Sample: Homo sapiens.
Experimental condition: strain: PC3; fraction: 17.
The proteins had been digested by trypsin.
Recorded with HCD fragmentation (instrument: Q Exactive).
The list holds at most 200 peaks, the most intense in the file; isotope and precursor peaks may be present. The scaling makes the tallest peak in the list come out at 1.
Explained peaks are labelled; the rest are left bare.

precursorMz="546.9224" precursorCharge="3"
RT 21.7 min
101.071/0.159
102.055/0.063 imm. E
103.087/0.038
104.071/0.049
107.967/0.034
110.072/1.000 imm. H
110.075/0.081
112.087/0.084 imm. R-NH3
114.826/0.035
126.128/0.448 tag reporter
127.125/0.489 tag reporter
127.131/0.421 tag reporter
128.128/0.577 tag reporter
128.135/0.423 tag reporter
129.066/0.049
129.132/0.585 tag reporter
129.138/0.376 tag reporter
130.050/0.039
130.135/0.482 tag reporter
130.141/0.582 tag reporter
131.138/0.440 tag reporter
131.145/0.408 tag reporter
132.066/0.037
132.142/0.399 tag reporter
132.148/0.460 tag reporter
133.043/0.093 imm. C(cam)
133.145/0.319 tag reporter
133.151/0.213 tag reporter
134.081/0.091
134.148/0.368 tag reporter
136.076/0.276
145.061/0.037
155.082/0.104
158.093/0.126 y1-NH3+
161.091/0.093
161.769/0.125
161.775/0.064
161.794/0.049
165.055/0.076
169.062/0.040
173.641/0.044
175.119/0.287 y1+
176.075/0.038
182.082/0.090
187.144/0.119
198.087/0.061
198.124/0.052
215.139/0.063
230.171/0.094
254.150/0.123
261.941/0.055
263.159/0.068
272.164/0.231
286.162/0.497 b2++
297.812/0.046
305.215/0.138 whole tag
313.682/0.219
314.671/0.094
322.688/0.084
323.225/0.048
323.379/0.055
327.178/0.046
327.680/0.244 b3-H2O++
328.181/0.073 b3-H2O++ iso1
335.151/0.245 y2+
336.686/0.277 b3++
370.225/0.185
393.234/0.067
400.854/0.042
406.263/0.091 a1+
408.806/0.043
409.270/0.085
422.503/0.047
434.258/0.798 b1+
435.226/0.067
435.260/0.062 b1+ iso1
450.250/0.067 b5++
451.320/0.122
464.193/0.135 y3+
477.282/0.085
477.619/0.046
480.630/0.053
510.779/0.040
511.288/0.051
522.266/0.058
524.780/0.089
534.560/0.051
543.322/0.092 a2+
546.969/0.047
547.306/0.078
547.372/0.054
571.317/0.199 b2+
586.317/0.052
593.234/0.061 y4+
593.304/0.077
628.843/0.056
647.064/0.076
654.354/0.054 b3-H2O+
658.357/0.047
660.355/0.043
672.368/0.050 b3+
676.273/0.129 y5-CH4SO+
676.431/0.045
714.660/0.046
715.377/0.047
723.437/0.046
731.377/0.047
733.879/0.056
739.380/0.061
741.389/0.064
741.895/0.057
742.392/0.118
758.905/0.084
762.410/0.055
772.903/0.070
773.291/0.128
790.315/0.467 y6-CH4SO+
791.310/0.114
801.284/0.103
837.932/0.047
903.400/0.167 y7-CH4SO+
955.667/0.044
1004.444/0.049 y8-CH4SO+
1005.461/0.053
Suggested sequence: (tmtpro)-EHTINM(ox)EEC(cam)R
Reliability: very strong, 99%
Mods: a TMTpro tag on the N-terminus, oxidation on M6 and carbamidomethylation on C9 | Formula: C59[13C]7H108N18[15N]2O24S2 | Calculated monoisotopic mass: 1637.7462 Da | Precursor mass error: -0.5 ppm | Cleavages seen: 8 of 9 | Protein: Interferon-induced 35 kDa protein (IFI35, P80217) | Position in protein: 99-108 | Taxon: Homo sapiens | Measured neutral mass: 1637.745 Da